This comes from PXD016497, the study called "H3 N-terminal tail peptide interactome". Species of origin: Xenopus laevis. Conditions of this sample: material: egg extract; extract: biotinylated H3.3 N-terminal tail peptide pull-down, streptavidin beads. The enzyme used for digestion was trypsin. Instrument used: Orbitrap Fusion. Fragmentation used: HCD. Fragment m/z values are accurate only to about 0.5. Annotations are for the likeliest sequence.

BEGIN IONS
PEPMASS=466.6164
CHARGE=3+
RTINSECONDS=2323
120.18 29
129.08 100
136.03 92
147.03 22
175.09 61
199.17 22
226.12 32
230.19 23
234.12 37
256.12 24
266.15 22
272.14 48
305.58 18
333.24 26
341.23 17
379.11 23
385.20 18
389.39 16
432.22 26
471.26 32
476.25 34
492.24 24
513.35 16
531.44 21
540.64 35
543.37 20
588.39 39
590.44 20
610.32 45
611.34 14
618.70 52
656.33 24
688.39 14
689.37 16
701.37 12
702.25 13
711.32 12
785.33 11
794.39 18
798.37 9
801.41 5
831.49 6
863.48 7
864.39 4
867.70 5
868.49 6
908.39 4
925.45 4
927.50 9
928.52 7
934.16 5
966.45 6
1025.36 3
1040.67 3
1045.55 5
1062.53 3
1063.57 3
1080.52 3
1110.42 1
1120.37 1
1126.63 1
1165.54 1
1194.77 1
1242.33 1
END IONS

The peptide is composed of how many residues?
13 residues long.

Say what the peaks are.
129.08 = y1-H2O, 147.03 = y1, 230.19 = b2, 234.12 = y2, 266.15 = y5²⁺, 333.24 = y3, 341.23 = b3-NH3, 432.22 = y4, 471.26 = b4, 513.35 = y5-H2O, 531.44 = y5, 588.39 = y6, 701.37 = y7, 927.50 = y9, 966.45 = b9, 1040.67 = y10

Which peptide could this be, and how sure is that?
TQKIPELGVVVSK
Confidence in the match: high

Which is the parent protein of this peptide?
BAT2 N-terminal domain-containing protein (XELAEV_18025442mg, A0A974HLV1), residues 1968 to 1980.

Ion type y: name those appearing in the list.
y1, y2, y3, y4, y5, y6, y7, y9 and y10.

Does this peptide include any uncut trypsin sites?
1 altogether: after K3.